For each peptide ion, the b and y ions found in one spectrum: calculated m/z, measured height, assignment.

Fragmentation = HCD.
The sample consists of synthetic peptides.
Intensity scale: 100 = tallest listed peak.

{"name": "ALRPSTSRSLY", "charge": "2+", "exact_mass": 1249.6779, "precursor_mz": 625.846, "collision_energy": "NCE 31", "peak_mz": [182.081,185.128,295.165,341.230,382.197,435.251,455.735,478.767,533.786,535.309,590.328,625.330,713.394,726.378,813.410,910.463], "height": [23,22,7,55,1,33,13,17,10,28,3,33,4,5,5,100], "assignment": ["y1","b2","y2","b3","y3","b8++","y8++","b9++","y9++","b10++","y10++","y5","b7","y6","y7","y8"]}

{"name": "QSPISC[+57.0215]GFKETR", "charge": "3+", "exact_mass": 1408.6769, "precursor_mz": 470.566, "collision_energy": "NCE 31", "peak_mz": [175.119,216.098,267.156,276.167,340.690,369.201,405.209,449.216,492.732,533.304,549.274,597.800,641.316,680.373,737.394,897.425,984.457,1097.541], "height": [9,9,2,30,2,6,17,17,100,16,44,73,6,6,22,9,35,5], "assignment": ["y1","b2","y4++","y2","y5++","y6++","y3","y7++","y8++","y4","y9++","y10++","y11++","y5","y6","y7","y8","y9"]}

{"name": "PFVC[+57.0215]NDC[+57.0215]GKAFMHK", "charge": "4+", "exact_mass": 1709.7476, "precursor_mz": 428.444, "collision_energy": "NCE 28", "peak_mz": [147.113,245.128,284.172,317.163,326.826,344.197,409.721,415.212,489.736,547.250,562.281,604.271,633.318,684.286,733.297,818.434], "height": [100,92,36,11,7,82,55,42,88,46,29,19,48,18,23,14], "assignment": ["y1","b2","y2","y5++","y8+++","b3","y7++","y3","y8++","y9++","y4","y10++","y5","y11++","b6","y7"]}

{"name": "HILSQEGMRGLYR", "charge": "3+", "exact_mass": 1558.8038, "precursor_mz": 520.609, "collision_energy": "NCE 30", "peak_mz": [175.119,251.150,332.698,338.182,364.234,426.729,451.266,491.250,508.288,526.769,555.280,579.325,598.796,611.822,655.338,693.353,708.367,711.880,765.389], "height": [5,16,1,1,1,7,1,1,1,1,1,1,13,1,100,1,1,40,1], "assignment": ["y1","b2","y5++","y2","b3","y7++","y3","y8++","y4","b9++","y9++","b5","y10++","b11++","y11++","b12++","b6","y12++","b7"]}

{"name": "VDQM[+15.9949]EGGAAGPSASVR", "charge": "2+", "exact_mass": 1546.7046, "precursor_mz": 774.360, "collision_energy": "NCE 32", "peak_mz": [175.119,215.103,274.187,343.161,361.219,432.257,490.197,519.289,603.283,616.341,619.239,667.312,673.363,676.261,744.400,804.319,815.437,872.458,875.356,929.480,932.378,1058.522,1205.558], "height": [14,8,6,30,20,8,14,4,5,37,6,7,100,1,74,5,25,37,4,96,1,52,17], "assignment": ["y1","b2","y2","b3","y3","y4","b4","y5","y13++","y6","b5","y14++","y7","b6","y8","b8","y9","y10","b9","y11","b10","y12","y13"]}

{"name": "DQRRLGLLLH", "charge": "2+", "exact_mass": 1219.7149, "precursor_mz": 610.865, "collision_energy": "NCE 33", "peak_mz": [156.077,244.093,269.161,363.704,382.245,400.194,420.246,476.788,489.322,533.330,552.350,553.351,556.295,665.434,821.536,839.485,952.569,1065.653], "height": [76,1,11,1,2,2,1,8,2,11,1,100,1,1,1,1,1,1], "assignment": ["y1","b2","y2","b6++","y3","b3","b7++","b8++","y8++","b9++","y5","y9++","b4","y6","y7","b7","b8","b9"]}

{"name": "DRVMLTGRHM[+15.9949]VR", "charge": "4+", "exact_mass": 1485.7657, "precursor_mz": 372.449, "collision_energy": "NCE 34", "peak_mz": [136.571,175.119,186.106,211.115,272.135,274.187,279.644,291.489,329.184,356.191,357.695,358.692,371.204,386.206,421.223,436.730,438.225,465.253,493.272,502.244,558.282,558.792,615.328,716.376], "height": [1,44,1,1,74,6,1,3,2,2,2,2,100,33,3,89,2,1,30,77,5,2,8,1], "assignment": ["b2++","y1","b3++","y3++","b2","y2","y4++","y7+++","y8+++","b9+++","y5++","b6++","b3","y6++","y3","y7++","b11+++","b8++","y8++","b4","y4","y9++","b5","b6"]}

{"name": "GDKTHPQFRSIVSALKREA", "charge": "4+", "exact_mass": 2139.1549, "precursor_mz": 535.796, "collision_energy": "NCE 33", "peak_mz": [173.056,252.150,301.151,308.692,375.199,387.727,402.198,423.223,437.261,456.246,485.256,503.294,534.273,534.642,539.257,580.329,589.328,614.011,616.378,634.331,656.709,683.865,687.415,688.904,727.381,762.900,774.447,801.460], "height": [4,7,7,13,10,10,6,6,7,12,20,40,9,100,17,58,14,27,26,20,16,12,16,9,21,16,19,81], "assignment": ["b2","y4++","b3","y5++","y3","y7++","b4","b11+++","y8++","b12+++","b13+++","y4","b9++","y14+++","b5","y15+++","b16+++","y16+++","y5","b11++","y17+++","b12++","y6","y12++","b13++","b14++","y7","y14++"]}

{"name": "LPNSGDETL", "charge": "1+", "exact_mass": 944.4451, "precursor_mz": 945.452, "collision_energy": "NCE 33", "peak_mz": [132.102,211.144,233.150,325.187,362.192,412.219,469.241,534.241,584.267,621.273,713.310,735.316,814.358,832.368], "height": [4,42,13,36,2,30,12,1,59,11,28,9,40,100], "assignment": ["y1","b2","y2","b3","y3","b4","b5","y5","b6","y6","b7","y7","b8","y8"]}

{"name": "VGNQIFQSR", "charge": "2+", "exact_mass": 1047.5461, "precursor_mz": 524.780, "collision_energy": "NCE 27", "peak_mz": [157.097,175.119,262.151,269.143,271.140,325.685,389.714,390.210,399.199,446.735,475.246,512.283,537.278,650.362,659.351,778.421,787.410,874.442,892.464,949.485], "height": [7,4,14,1,12,1,3,21,19,10,3,9,100,55,2,18,1,1,7,23], "assignment": ["b2","y1","y2","y4++","b3","y5++","y6++","y3","b4","y7++","y8++","b5","y4","y5","b6","y6","b7","b8","y7","y8"]}

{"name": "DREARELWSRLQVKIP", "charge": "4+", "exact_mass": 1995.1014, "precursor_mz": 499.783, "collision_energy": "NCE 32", "peak_mz": [116.071,229.155,272.135,314.662,379.183,401.178,433.890,435.725,472.215,514.271,532.651,547.294,563.840,572.281,575.665,589.992,627.687,627.699,650.331,684.904,706.873,770.903,820.437,884.484], "height": [70,3,1,2,1,2,1,1,1,4,1,6,1,1,1,100,35,35,1,1,1,1,1,4], "assignment": ["y1","y2","b2","b5++","b6++","b3","b10+++","b7++","b4","b12+++","y13+++","b13+++","y9++","b9++","y14+++","b14+++","b15+++","y15+++","b10++","y11++","b11++","b12++","b13++","b14++"]}

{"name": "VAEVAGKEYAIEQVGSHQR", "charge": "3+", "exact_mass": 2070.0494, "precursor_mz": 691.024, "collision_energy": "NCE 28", "peak_mz": [171.113,175.119,220.622,264.138,292.649,300.155,303.178,342.183,399.224,406.212,440.236,470.261,470.733,474.245,509.764,527.268,527.275,562.794,566.306,584.290,630.827,644.326,655.377,683.358,694.856,708.847,744.391,772.894,772.901,784.420,801.405,811.417,836.924,886.458,940.460,947.483,948.976,950.979,986.498,1018.520,1053.544,1124.581,1131.604,1260.647,1287.644,1388.706], "height": [38,7,3,2,10,46,11,9,12,9,7,9,13,2,8,21,21,4,5,100,12,2,2,45,7,9,7,8,8,5,40,36,67,28,33,9,5,36,18,35,8,5,14,12,2,5], "assignment": ["b2","y1","y3++","y4++","y5++","b3","y2","y6++","b4","y7++","y3","b5","y8++","b9++","b10++","y4","y9++","y10++","b11++","y5","b12++","y11++","b7","y6","b13++","y12++","b14++","y13++","b15++","b8","y14++","y7","y15++","y16++","y8","b9","b18++","y17++","y18++","b10","y9","y10","b11","b12","y11","b13"]}